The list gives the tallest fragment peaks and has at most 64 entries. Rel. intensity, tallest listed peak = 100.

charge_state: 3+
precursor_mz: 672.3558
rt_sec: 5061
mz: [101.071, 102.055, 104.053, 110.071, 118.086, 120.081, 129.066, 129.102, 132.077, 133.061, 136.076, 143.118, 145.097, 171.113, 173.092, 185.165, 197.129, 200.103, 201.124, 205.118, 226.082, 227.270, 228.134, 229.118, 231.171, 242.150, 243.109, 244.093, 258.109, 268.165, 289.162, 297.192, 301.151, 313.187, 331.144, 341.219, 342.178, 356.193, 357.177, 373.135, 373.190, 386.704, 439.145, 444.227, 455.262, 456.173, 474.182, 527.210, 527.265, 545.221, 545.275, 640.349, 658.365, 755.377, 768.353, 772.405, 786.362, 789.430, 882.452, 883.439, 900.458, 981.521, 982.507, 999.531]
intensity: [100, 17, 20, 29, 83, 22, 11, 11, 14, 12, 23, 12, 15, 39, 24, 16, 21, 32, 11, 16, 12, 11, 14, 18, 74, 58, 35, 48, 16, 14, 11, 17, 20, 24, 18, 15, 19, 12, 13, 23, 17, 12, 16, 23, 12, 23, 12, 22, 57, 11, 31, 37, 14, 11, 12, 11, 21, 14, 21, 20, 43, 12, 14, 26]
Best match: LGAMATINQVIDQETAQLV (confident, 99%)
Modified residues: none
Elemental formula: C86H147N23O30S
Matched intensity: 76%
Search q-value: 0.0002
Measured neutral mass: 2014.046 Da
Specificity: one end was not made by the enzyme
Residues the ladder does not order: L1-G2, I11-Q17
Peak assignments:
imm(Q): 101.07
imm(E): 102.06
imm(M): 104.05
y1: 118.09
int. GA: 129.07
a2: 143.12
int. AT-CO: 145.10
b2: 171.11
int. AT: 173.09
int. AQ: 200.10
int. ID-CO: 201.12
int. IN: 228.13
int. ID: 229.12
y2: 231.17
b3: 242.15
int. NQ: 243.11
int. DQ: 244.09
int. QE: 258.11
int. TAQ: 301.15
int. AQL: 313.19
int. GAMA: 331.14
y3-H2O: 341.22
int. NQV: 342.18
int. INQ: 356.19
int. IDQ: 357.18
int. DQE: 373.14
b4: 373.19
b5: 444.23
int. INQV: 455.26
int. DQET: 474.18
b6-H2O: 527.27
b6: 545.28
b7-H2O: 640.35
b7: 658.37
b8-NH3: 755.38
b8: 772.41
b9-H2O: 882.45
b9-NH3: 883.44
b9: 900.46
b10-H2O: 981.52
b10-NH3: 982.51
b10: 999.53

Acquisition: Enzyme: trypsin. Fragmentation mode: HCD.